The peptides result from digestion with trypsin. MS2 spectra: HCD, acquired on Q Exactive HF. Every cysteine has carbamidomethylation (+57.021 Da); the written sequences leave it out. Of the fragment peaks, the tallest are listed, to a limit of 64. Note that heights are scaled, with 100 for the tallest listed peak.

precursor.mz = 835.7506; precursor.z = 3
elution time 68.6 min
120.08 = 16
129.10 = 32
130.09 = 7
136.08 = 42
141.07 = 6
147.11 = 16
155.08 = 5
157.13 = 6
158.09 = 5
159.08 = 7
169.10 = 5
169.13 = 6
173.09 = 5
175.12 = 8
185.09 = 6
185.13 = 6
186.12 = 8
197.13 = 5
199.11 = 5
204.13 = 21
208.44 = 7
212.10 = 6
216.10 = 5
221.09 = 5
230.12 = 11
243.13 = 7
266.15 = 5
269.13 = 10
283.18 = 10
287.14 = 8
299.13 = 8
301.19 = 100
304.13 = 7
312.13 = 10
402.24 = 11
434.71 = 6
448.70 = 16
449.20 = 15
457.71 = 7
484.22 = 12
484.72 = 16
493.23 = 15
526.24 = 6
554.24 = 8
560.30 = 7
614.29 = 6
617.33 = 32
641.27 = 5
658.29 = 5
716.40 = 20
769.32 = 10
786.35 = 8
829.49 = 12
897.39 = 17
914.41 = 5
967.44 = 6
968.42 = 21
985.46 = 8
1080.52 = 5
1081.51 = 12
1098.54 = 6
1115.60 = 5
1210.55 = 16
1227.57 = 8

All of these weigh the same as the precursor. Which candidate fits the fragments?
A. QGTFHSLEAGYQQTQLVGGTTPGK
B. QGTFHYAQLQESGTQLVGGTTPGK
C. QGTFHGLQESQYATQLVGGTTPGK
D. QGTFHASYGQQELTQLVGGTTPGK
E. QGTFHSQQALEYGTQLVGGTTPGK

E, QGTFHSQQALEYGTQLVGGTTPGK. b and y ions that find a matching peak: 10 for A, 10 for B, 9 for C, 9 for D and 19 for E.

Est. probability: 99%
Marked peaks:
| m/z | ion |
|---|---|
| 120.08 | F immonium |
| 129.10 | y1-18 |
| 130.09 | y1-17 |
| 136.08 | Y immonium |
| 141.07 | internal GT-18 |
| 147.11 | y1 |
| 155.08 | internal PG |
| 157.13 | internal AL-28 |
| 158.09 | a2 |
| 159.08 | internal GT |
| 185.13 | internal AL |
| 186.12 | y2-18 |
| 199.11 | internal TP |
| 204.13 | y2 |
| 212.10 | internal TQ-18 |
| 216.10 | internal SQ |
| 221.09 | internal YG |
| 230.12 | internal TQ |
| 243.13 | internal LE |
| 269.13 | b3-18 |
| 283.18 | y3-18 |
| 287.14 | b3 |
| 301.19 | y3 |
| 402.24 | y4 |
| 448.70 | b8-18(2+) |
| 449.20 | b8-17(2+) |
| 457.71 | b8(2+) |
| 484.22 | b9-18(2+) |
| 484.72 | b9-17(2+) |
| 493.23 | b9(2+) |
| 554.24 | b5-17 |
| 560.30 | y6 |
| 614.29 | b11(2+) |
| 617.33 | y7 |
| 641.27 | b6-17 |
| 658.29 | b6 |
| 716.40 | y8 |
| 769.32 | b7-17 |
| 786.35 | b7 |
| 829.49 | y9 |
| 897.39 | b8-17 |
| 914.41 | b8 |
| 967.44 | b9-18 |
| 968.42 | b9-17 |
| 985.46 | b9 |
| 1080.52 | b10-18 |
| 1081.51 | b10-17 |
| 1098.54 | b10 |
| 1115.60 | y12 |
| 1210.55 | b11-17 |
| 1227.57 | b11 |